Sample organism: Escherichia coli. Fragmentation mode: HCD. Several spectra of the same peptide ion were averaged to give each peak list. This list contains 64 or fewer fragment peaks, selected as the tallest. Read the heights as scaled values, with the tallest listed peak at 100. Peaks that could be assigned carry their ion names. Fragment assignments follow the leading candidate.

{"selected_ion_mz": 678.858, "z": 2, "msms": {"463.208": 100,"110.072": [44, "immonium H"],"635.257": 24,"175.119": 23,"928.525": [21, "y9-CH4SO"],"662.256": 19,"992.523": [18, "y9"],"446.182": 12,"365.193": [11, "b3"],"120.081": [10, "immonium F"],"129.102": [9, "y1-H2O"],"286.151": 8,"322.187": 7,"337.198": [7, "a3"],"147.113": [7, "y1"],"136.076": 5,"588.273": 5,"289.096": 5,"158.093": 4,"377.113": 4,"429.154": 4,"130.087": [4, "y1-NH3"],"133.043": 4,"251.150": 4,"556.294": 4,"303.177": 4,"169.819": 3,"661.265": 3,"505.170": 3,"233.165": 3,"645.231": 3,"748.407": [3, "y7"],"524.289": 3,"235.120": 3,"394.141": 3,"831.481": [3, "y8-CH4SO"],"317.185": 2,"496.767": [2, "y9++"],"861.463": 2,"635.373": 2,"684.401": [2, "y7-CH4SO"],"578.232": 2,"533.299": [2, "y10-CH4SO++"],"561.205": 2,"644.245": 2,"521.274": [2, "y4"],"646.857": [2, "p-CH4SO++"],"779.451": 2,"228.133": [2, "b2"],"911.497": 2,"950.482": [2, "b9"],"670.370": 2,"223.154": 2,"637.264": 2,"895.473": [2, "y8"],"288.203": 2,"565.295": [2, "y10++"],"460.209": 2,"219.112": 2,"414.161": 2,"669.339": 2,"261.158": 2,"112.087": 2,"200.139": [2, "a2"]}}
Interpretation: (carb)-ALHPFGGINM(ox)IK
Chance of being right: 0.99
Alternatives: n/a
Calculated mass: 1355.7020 Da
Share of listed intensity explained: 35%
Residues the ladder does not order: A1-L2, G6-I8, M10-I11